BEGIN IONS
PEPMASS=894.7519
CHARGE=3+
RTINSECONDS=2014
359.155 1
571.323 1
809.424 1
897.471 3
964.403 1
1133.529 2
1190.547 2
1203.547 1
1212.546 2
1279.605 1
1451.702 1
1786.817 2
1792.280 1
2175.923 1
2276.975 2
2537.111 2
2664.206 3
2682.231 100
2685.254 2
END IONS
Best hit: LVRP[+15.9949]EVDVM[+15.9949]C[+57.0215]TAFHDNEETFLK [less likely, 30%]
Precursor neutral mass: 2681.234 Da
Peak identities: 1279.61 y10, 1451.70 y12

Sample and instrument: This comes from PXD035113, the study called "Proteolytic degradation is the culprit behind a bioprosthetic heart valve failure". Organism: Homo sapiens. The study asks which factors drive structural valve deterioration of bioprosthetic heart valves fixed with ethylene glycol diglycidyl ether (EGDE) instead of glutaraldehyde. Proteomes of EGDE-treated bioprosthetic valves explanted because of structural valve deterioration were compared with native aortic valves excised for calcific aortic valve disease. Enzymatic digestion was performed using trypsin. Instrument | maXis.